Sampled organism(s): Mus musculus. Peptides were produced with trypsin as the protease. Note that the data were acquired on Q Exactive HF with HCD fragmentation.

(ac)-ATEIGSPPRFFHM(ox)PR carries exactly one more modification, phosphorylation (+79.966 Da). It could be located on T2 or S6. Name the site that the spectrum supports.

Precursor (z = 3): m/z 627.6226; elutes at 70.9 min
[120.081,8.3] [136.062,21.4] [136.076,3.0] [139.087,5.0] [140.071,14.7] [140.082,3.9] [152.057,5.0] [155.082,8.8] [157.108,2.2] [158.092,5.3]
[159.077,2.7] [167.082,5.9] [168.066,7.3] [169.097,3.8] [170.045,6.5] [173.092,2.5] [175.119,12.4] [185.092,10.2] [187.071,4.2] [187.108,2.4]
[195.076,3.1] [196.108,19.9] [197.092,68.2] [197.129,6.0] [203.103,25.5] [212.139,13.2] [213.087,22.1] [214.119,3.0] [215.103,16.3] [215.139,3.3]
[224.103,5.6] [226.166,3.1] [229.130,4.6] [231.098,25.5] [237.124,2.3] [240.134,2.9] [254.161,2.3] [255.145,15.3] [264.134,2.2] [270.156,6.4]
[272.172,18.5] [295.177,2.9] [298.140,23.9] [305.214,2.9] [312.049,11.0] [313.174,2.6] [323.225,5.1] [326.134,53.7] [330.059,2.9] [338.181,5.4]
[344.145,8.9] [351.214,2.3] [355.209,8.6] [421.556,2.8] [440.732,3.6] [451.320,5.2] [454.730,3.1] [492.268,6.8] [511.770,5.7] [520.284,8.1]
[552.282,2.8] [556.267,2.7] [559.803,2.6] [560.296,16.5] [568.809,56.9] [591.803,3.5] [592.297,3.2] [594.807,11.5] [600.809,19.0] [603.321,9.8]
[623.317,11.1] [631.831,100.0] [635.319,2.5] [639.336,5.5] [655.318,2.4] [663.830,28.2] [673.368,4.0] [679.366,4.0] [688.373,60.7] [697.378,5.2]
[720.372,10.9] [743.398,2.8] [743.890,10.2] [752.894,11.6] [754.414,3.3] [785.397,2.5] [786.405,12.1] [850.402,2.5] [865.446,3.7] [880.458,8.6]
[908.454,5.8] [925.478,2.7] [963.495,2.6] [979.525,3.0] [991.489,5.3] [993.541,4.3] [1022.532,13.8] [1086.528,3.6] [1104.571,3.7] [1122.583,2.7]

Site assignment: S6 ((ac)-ATEIGS(ph)PPRFFHM(ox)PR). Modification at S6 explains b(2) at 215.103 and b(3) at 344.145; modification at T2 does not.

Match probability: 0.99
Assigned peaks: F immonium = 120.081, y(1)-H2O = 157.108, y(1)-NH3 = 158.092, y(1) = 175.119, a(2) = 187.108, b(2)-H2O = 197.092, b(2) = 215.103, y(2)-H2O = 254.161, y(2)-NH3 = 255.145, y(2) = 272.172, b(3)-H2O = 326.134, b(3) = 344.145, internal PPR = 351.214, y(3)-CH4SO = 355.209, y(4)-CH4SO = 492.268, y(8)-CH4SO++ = 520.284, y(8)++ = 552.282, y(4) = 556.267, y(9)-CH4SO++ = 568.809, y(9)-NH3++ = 592.297, y(9)++ = 600.809, y(10)-H3PO4++ = 635.319, y(5)-CH4SO = 639.336, y(11)-H3PO4++ = 663.830, y(12)-H3PO4++ = 720.372, y(6)-CH4SO = 786.405, y(6) = 850.402, y(8)-NH3 = 1086.528